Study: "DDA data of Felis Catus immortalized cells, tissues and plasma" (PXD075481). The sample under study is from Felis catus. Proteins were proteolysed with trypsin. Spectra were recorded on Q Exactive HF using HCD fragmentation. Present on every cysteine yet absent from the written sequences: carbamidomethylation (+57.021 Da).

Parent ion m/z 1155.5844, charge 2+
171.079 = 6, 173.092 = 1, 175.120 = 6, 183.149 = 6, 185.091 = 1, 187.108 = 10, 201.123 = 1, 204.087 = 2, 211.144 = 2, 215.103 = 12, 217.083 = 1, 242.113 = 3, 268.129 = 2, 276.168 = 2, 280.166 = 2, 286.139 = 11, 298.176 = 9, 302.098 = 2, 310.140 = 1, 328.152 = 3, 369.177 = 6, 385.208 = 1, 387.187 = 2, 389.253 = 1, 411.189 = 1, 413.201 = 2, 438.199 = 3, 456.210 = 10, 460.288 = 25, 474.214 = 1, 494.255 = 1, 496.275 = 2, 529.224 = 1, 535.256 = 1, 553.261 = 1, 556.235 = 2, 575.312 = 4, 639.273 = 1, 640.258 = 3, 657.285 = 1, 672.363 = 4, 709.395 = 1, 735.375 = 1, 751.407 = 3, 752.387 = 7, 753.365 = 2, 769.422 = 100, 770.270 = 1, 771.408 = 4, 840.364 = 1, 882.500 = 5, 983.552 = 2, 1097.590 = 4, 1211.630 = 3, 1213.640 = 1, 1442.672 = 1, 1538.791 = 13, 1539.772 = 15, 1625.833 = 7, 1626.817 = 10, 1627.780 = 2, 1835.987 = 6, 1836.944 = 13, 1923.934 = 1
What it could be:
* DVATSPISPTEN[+0.9840]NTIPPDALTR - 45%
* DVATSPISPTENNTIPPDALTR isolated at M+1 - 30%
Deamidation and a 13C precursor both add about 1 Da.
Peak identities (best match):
ion	m/z
internal AT	173.092
y1	175.120
internal PI-28	183.149
internal SP	185.091
a2	187.108
internal IS	201.123
internal PI	211.144
b2	215.103
b3-18	268.129
y2	276.168
internal SPI-18	280.166
b3	286.139
internal SPI	298.176
internal PPD	310.140
internal PTE	328.152
b4-18	369.177
internal SPIS	385.208
b4	387.187
y3	389.253
b5-18	456.210
y4	460.288
b5	474.214
internal PISPT	496.275
b6-18	553.261
y5	575.312
y6	672.363
y7-18	751.407
y7-17	752.387
b8-18	753.365
y7	769.422
y8	882.500
y9	983.552
y10	1097.590
y14	1539.772
y15	1626.817
y17	1836.944
y18	1923.934